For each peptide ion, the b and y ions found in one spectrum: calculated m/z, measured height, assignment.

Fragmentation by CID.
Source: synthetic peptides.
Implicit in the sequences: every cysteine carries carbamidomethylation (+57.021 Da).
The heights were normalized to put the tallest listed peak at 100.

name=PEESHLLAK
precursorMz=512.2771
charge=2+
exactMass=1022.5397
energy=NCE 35
      m/z (Th)  abundance (%)          label
       147.113              2             y1
       218.150             13             y2
       227.103             29             b2
       290.622              2         b5(2+)
       331.234             13             y3
       334.708              2         y6(2+)
       347.164              5         b6(2+)
       356.145             14             b3
       399.229              3         y7(2+)
       403.706              9         b7(2+)
       439.224             11         b8(2+)
       443.177              6             b4
       444.318             15             y4
       463.751             14         y8(2+)
       580.236             15             b5
       581.377             16             y5
       668.409             35             y6
       693.320             18             b6
       797.452            100             y7
       806.404             27             b7
       877.441             35             b8
       926.494             29             y8

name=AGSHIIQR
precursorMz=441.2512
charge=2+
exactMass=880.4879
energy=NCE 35
      m/z (Th)  abundance (%)          label
       175.119             10             y1
       216.098              1             b3
       303.178             17             y2
       333.706             79         y5(2+)
       353.157             21             b4
       354.195              3         b7(2+)
       377.222             41         y6(2+)
       405.733             29         y7(2+)
       416.262             70             y3
       466.241             25             b5
       529.346            100             y4
       579.325             14             b6
       666.405              9             y5
       707.383              7             b7
       753.437              2             y6

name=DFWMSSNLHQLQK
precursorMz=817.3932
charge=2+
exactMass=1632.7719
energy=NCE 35
      m/z (Th)  abundance (%)          label
       263.103              4             b2
       275.171              5             y2
       388.255             16             y3
       449.182             37             b3
       516.314             29             y4
       527.786              9         y9(2+)
       580.222             12             b4
       593.306             18        y10(2+)
       623.769              2        b10(2+)
       653.373             54             y5
       667.254             11             b5
       680.311              3        b11(2+)
       686.346             82        y11(2+)
       744.340              5        b12(2+)
       754.286              3             b6
       759.880             58        y12(2+)
       766.457             18             y6
       868.329              3             b7
       880.500             21             y7
       967.532             44             y8
       981.413             26             b8
      1054.564            100             y9
      1118.472             38             b9
      1185.604             52            y10
      1246.531             27            b10
      1359.615             30            b11
      1371.684              4            y11
      1487.674             24            b12

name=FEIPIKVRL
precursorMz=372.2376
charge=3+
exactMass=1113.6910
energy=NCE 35
      m/z (Th)  abundance (%)          label
       132.102              2             y1
       258.187              2         y4(2+)
       277.118             18             b2
       288.203              1             y2
       314.729              1         y5(2+)
       363.255             31         y6(2+)
       387.271              7             y3
       390.202              4             b3
       419.797            100         y7(2+)
       484.319             65         y8(2+)
       487.255              3             b4
       492.305              6         b8(2+)
       515.366              5             y4
       600.339              1             b5
       628.450              1             y5
       725.503              3             y6

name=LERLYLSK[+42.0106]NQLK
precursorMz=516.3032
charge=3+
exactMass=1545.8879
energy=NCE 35
      m/z (Th)  abundance (%)          label
       147.113              2             y1
       243.134             34             b2
       260.197              9             y2
       336.706              7         y5(2+)
       338.195              9         b5(2+)
       380.222             23         y6(2+)
       388.255              7             y3
       394.737             54         b6(2+)
       399.235             11             b3
       436.764             22         y7(2+)
       438.253             12         b7(2+)
       502.298             50             y4
       523.306              5         b8(2+)
       574.837              1         y9(2+)
       580.327              5         b9(2+)
       644.356             37        b10(2+)
       652.888             23        y10(2+)
       672.404             25             y5
       675.382             59             b5
       700.898             38        b11(2+)
       717.409             30        y11(2+)
       759.436             56             y6
       788.466            100             b6
       872.520              6             y7
       875.499              5             b7
      1045.604              1             b8
      1287.706              1            b10

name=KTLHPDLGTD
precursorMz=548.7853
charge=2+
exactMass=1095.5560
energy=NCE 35
      m/z (Th)  abundance (%)          label
       235.092              6             y2
       292.114              3             y3
       343.234              5             b3
       346.690              1         b6(2+)
       403.232              4         b7(2+)
       405.198              5             y4
       431.743              6         b8(2+)
       480.293            100             b4
       482.267             55         b9(2+)
       484.738              8         y9(2+)
       520.225              4             y5
       577.346              2             b5
       617.278             95             y6
       692.373             16             b6
       754.337              9             y7
       805.457             13             b7
       862.478              9             b8
       867.421              4             y8
       963.526              2             b9
       968.468             10             y9

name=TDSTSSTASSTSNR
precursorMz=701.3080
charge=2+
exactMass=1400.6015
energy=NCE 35
      m/z (Th)  abundance (%)          label
       217.082              9             b2
       289.162              9             y2
       304.114              9             b3
       376.194             27             y3
       405.162              9             b4
       412.199             23         y8(2+)
       477.242             45             y4
       492.194              9             b5
       499.231              5        y10(2+)
       549.755             23        y11(2+)
       564.274             55             y5
       579.226             32             b6
       593.271             77        y12(2+)
       651.306            100             y6
       722.343             86             y7
       751.310             23             b8
       823.390             64             y8
       838.342              9             b9
       910.422             73             y9
       925.375             14            b10
       997.454            100            y10
      1026.422              9            b11
      1098.502             18            y11
      1113.454              5            b12
      1185.534             23            y12
      1227.497              9            b13

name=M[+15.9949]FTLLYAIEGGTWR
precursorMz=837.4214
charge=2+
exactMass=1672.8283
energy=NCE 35
      m/z (Th)  abundance (%)          label
       295.111              9             b2
       361.198              8             y2
       396.159              6             b3
       462.246             12             y3
       509.243              7             b4
       519.267             23             y4
       576.289             90             y5
       622.327             28             b5
       690.370              2        y12(2+)
       705.331             68             y6
       785.390             28             b6
       818.416             48             y7
       856.427             20             b7
       889.453             67             y8
       969.511             35             b8
      1052.516            100             y9
      1098.554             53             b9
      1155.575             17            b10
      1165.600             42            y10
      1212.597             11            b11
      1278.684             19            y11
      1313.645              8            b12
      1379.732             11            y12
      1499.724              2            b13

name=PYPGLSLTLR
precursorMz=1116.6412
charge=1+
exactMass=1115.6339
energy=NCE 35
      m/z (Th)  abundance (%)          label
       358.176              2             b3
       389.251              5             y3
       415.198             15             b4
       502.335             12             y4
       528.282             42             b5
       589.367             16             y5
       615.314             28             b6
       702.451             15             y6
       728.398             22             b7
       759.472             12             y7
       829.445             31             b8
       856.525            100             y8
       942.529             45             b9
      1019.588             24             y9

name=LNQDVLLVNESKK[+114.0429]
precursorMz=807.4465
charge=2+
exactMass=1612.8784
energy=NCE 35
      m/z (Th)  abundance (%)          label
       261.156             10             y1
       356.193              3             b3
       389.251              8             y2
       409.722              1         y6(2+)
       471.220              9             b4
       476.283             19             y3
       522.806              1         y8(2+)
       570.288             16             b5
       572.340              1         y9(2+)
       605.325             13             y4
       629.854              7        y10(2+)
       677.372              2        b12(2+)
       683.372             21             b6
       693.883             15        y11(2+)
       719.368            100             y5
       750.904             49        y12(2+)
       796.456             15             b7
       818.437             52             y6
       895.525             22             b8
       931.521             60             y7
      1009.568              5             b9
      1044.605             53             y8
      1138.610              8            b10
      1143.673             13             y9
      1225.642              4            b11
      1258.700             13            y10
      1353.737             10            b12
      1386.759              3            y11